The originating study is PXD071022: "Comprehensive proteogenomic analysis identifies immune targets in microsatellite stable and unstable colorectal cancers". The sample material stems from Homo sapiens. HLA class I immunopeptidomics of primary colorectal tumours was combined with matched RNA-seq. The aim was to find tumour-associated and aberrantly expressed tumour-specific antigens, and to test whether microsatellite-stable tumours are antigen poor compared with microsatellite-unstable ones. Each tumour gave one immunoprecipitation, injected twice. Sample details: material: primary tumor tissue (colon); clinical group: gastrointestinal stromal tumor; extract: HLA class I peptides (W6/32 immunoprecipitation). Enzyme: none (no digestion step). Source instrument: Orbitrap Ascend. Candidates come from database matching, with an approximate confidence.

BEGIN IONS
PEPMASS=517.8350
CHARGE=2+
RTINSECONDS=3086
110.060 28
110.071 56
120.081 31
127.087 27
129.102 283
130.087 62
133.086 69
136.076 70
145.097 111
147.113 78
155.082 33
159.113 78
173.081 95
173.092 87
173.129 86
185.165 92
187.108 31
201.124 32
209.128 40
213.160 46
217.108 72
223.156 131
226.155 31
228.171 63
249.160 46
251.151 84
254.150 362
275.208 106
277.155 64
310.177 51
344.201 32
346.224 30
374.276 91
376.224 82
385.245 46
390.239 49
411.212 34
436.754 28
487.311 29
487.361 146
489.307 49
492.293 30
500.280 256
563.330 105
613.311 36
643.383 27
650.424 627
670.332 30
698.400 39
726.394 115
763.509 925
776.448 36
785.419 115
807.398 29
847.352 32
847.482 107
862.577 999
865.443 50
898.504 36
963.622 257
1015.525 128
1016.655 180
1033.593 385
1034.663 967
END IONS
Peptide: ATVLYIVKK
Match confidence: 0.99
Molecular formula: C50H87N11O12
Precursor error: +1.8 ppm
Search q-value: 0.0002
Peak identities:
- y_1-H2O, 129.102
- y_1-NH3, 130.087
- imm(Y), 136.076
- a_2, 145.097
- y_1, 147.113
- b_2-H2O, 155.082
- b_2, 173.092
- int(TV-CO), 173.129
- int(VL-CO), 185.165
- int(TV), 201.124
- int(VL), 213.160
- int(VK), 228.171
- int(LY-CO), 249.160
- b_3-H2O, 254.150
- y_2, 275.208
- int(LY), 277.155
- y_3, 374.276
- int(VLY), 376.224
- b_4, 385.245
- int(LYI), 390.239
- y_4, 487.361
- int(VLYI), 489.307
- b_6-H2O, 643.383
- y_5, 650.424
- y_6, 763.509
- y_7, 862.577
- y_8, 963.622
- p, 1034.663
Another precursor seems to contribute: HILGAAYKY [z=2] - b_2 251.151, y_2 310.177, b_5 492.293, b_6 563.330, b_7 726.394, y_7 785.419, y_8 898.504